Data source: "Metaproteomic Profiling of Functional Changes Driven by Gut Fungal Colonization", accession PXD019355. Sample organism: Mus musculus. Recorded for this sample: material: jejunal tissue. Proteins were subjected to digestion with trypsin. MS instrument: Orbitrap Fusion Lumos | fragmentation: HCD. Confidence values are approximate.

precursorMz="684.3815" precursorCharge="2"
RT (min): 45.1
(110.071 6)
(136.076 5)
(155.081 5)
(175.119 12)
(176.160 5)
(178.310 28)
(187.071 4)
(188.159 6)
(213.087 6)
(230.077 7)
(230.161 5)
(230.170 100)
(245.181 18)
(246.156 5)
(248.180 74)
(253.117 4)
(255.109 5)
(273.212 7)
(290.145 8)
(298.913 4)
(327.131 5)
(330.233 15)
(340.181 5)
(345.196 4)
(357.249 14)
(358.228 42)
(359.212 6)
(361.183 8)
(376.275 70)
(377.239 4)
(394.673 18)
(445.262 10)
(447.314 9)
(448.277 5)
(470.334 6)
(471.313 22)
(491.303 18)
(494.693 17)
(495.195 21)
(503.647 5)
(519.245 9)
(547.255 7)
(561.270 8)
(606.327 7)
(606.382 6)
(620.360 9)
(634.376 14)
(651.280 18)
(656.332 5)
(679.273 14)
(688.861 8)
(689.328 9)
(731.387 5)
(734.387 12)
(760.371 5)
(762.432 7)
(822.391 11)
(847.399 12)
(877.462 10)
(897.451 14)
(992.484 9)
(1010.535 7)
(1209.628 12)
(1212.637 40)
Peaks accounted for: {"y1+": 376.275, "y2+": 491.303, "y3+": 606.327, "y4+": 734.387, "y5+": 897.451, "y6+": 1010.535, "b1+": 358.228, "b2+": 471.313, "b3+": 634.376, "b4+": 762.432, "b5+": 877.462, "b6+": 992.484, "a1+": 330.233, "a3+": 606.382, "Y immonium": 136.076, "whole tag": 230.170}
What it could be:
1) (+229.16)-QLYQDDK(+229.16) (almost certain)
Elemental formula: C55[13C]8H100N12[15N]2O19; Cleavages seen: 6 of 6; Source protein: Trehalase (Treh, Q9JLT2); Taxon: Mus musculus; Neutral mass: 1366.748 Da; Stretches of unproven order: none